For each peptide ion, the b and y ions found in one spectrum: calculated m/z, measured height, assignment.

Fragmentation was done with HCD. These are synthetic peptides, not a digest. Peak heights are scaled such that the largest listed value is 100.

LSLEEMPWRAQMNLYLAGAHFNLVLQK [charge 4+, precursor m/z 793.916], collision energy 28
147.1128 22 y1
201.1234 63 b2
244.1656 3 y4^2+
275.1714 18 y2
314.2074 3 b3
388.2554 26 y3
443.2500 12 b4
487.3239 6 y4
499.7927 17 y8^2+
535.3113 6 y9^2+
563.8220 15 y10^2+
571.7868 3 b9^2+
572.2926 7 b5
599.3406 16 y11^2+
611.3344 3 y16^3+
655.8826 16 y12^2+
703.3331 6 b6
714.4509 8 y6
729.7333 4 y19^3+
737.4142 19 y13^2+
771.3820 3 b20^3+
791.7598 7 y20^3+
824.1107 100 y21^3+
850.4184 3 b14^2+
861.5193 17 y7
867.7909 36 y22^3+
910.8051 55 y23^3+
916.4980 6 y16^2+
953.8193 57 y24^3+
980.5273 5 y17^2+
988.4921 3 b16^2+
991.5140 45 y25^3+
998.5782 18 y8
1016.0458 5 y18^2+
1020.5247 30 y26^3+
1069.6152 7 y9
1126.6367 22 y10
1142.5663 3 b9
1197.6738 22 y11
1230.1035 2 b21^2+
1235.6625 5 y21^2+
1310.7579 11 y12
1341.6620 3 b11
1393.2013 3 b24^2+
1472.7025 2 b12
1473.8213 5 y13

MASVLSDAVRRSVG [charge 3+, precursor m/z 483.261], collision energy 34
175.1077 2 y2
290.1169 19 b3
337.2088 1 y6^2+
372.7274 80 y7^2+
389.1853 2 b4
418.2408 4 y4
430.2408 5 y8^2+
473.7569 27 y9^2+
530.2989 100 y10^2+
579.8331 91 y11^2+
946.5065 3 y9
1059.5906 2 y10

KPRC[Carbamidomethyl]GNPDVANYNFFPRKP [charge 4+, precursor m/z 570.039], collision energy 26
116.0706 67 y1
226.1550 18 b2
249.1634 10 y4^2+
300.1577 11 b5^2+
322.6976 15 y5^2+
357.1792 12 b6^2+
382.2561 14 b3
396.2318 12 y6^2+
453.2532 17 y7^2+
463.2191 30 b8^2+
497.3195 100 y4
512.7533 16 b9^2+
522.2684 23 y13^3+
548.2719 29 b10^2+
605.2933 73 b11^2+
627.3250 14 y10^2+
644.3879 41 y5
676.8591 43 y11^2+
686.8250 25 b12^2+
713.3511 36 b6
743.8464 43 b13^2+
791.4563 43 y6
817.3806 17 b14^2+

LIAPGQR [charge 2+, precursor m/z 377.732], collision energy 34
175.1190 39 y1
227.1754 33 b2
229.1295 36 y4^2+
264.6481 3 y5^2+
360.1990 12 y3
457.2518 66 y4
528.2889 100 y5
641.3729 16 y6

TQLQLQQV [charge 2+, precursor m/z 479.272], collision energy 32
118.0863 31 y1
230.1135 100 b2
246.1448 23 y2
343.1976 41 b3
471.2562 68 b4
584.3402 28 b5